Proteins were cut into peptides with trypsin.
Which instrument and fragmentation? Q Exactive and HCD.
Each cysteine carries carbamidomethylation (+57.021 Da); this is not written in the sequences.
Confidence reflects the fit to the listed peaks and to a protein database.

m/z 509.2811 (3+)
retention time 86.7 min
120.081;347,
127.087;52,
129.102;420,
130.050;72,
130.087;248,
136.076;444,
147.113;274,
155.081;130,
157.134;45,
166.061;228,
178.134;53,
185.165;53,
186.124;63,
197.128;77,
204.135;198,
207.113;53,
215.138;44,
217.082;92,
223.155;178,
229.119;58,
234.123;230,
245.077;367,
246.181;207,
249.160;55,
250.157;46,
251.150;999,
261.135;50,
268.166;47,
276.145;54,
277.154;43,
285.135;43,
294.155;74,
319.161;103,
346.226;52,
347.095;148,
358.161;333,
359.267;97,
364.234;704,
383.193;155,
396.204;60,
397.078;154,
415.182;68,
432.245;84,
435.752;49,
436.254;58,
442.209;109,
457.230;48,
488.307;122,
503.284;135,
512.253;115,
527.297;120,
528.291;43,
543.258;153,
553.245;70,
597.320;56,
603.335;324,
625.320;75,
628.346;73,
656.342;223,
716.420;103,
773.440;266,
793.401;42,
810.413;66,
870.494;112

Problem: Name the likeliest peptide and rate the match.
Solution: IHIYEPGLDELVK (confidence 99%)

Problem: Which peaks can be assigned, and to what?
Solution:
- int. PG-CO, 127.087
- y1-H2O, 129.102
- y1-NH3, 130.087
- imm(Y), 136.076
- y1, 147.113
- int. PG, 155.081
- int. DE-CO, 217.082
- a2, 223.155
- int. LD, 229.119
- int. DE, 245.077
- y2, 246.181
- int. IY-CO, 249.160
- b2, 251.150
- int. PGL, 268.166
- int. IY, 277.154
- b3-H2O, 346.226
- int. LDE, 358.161
- y3, 359.267
- b3, 364.234
- int. PGLD, 383.193
- int. GLDE, 415.182
- y8 2+, 435.752
- int. DELV, 457.230
- y4, 488.307
- b4, 527.297
- int. HIYE, 543.258
- y5, 603.335
- int. PGLDEL, 625.320
- a5, 628.346
- b5, 656.342
- y6, 716.420
- y7, 773.440
- b7, 810.413
- y8, 870.494

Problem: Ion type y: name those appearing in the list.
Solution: y1, y2, y3, y4, y5, y6, y7 and y8.